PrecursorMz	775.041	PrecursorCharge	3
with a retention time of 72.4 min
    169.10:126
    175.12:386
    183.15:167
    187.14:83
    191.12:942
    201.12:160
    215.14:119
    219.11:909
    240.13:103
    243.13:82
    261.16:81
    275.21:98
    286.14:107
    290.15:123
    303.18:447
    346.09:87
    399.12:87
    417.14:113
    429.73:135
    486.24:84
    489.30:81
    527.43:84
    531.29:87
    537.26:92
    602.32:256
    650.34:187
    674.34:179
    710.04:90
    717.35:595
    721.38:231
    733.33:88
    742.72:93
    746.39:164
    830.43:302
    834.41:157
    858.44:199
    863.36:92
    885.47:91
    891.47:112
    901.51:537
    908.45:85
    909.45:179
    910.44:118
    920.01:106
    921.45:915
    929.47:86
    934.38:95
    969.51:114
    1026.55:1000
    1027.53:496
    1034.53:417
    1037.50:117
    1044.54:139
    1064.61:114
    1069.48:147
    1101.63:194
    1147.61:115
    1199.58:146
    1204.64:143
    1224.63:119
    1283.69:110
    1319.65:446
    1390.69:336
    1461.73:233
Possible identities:
* FADDDWLAANGLLSTEDDVKK 0.99
PTMs: none; Intensity explained: 30%; Backbone bonds with an ion: 10 of 20; Organism: Sordaria macrospora
Fragment assignments: 191.12 [a2], 921.45 [y8], 219.11 [b2], 1034.53 [y9], 834.41 [y7], 1204.64 [y11], 1147.61 [y10], 417.14 [internal DDW], 275.21 [y2], 934.38 [b8], 863.36 [b7], 346.09 [internal DDD], 929.47 [y17-NH3 2+], 489.30 [y4]

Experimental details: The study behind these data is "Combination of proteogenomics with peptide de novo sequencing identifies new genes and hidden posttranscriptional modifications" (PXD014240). The sample derives from Sordaria macrospora. Sample details: strain: R19027 (wild type); genotype: wild type; genome: PRJNA391581; material: mycelium; time: 7 days; medium: BMM liquid medium; method: trypsin digestion, pH 8. For digestion, trypsin was used.